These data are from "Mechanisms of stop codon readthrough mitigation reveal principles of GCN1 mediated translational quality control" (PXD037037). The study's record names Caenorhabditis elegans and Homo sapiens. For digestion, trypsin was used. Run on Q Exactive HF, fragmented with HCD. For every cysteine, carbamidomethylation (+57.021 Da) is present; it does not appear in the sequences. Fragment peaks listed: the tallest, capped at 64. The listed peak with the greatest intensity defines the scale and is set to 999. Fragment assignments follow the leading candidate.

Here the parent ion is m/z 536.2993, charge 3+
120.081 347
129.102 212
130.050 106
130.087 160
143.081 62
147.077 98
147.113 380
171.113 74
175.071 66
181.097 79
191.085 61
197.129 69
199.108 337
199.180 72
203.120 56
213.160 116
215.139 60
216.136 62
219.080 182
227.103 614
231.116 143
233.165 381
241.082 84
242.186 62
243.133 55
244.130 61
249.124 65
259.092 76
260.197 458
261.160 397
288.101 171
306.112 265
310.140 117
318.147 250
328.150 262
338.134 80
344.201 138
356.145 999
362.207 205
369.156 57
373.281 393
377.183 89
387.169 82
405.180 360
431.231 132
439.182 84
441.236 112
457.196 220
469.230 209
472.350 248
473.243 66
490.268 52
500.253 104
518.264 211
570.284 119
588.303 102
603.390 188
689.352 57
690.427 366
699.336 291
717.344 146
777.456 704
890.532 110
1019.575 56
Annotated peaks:
147.11	y1 +K
260.20	y2 +L
373.28	y3 +L
472.35	y4 +V
603.39	y5 +M
690.43	y6 +S
777.46	y7 +S
890.53	y8 +I
1019.58	y9 +E
261.16	b2 +IF
362.21	b3 +T
588.30	b5 +PE
717.34	b6 +E
129.10	y1-H2O
130.09	y1-NH3
242.19	y2-H2O
344.20	b3-H2O
699.34	b6-H2O
233.17	a2
689.35	a6
147.08	SS-CO internal
171.11	TP-CO internal
175.07	SS internal
181.10	TP-H2O internal
191.09	SM-CO internal
199.11	TP internal
203.12	MV-CO internal
213.16	VL internal
215.14	EI-CO internal
219.08	SM internal
227.10	PE internal
231.12	MV internal
241.08	EE-H2O internal
243.13	EI internal
249.12	FT internal
259.09	EE internal
288.10	SSM-H2O internal
306.11	SSM internal
310.14	TPE-H2O internal
318.15	SMV internal
328.15	TPE internal
338.13	PEE-H2O internal
356.15	PEE internal
405.18	SSMV internal
431.23	SMVL internal
457.20	TPEE internal
469.23	PEEI internal
120.08	imm(F)
Peptide: IFTPEEISSMVLLK, probability 0.99
Mods: none
Chemical formula: C74H123N15O22S
Share of listed intensity explained: 88%
Bonds covered: 11 of 13
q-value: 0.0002
Protein: Heat shock protein hsp-1 (hsp-1, P09446)
Organism: Caenorhabditis elegans
Residues whose order the peaks leave open: I1-F2, P4-E5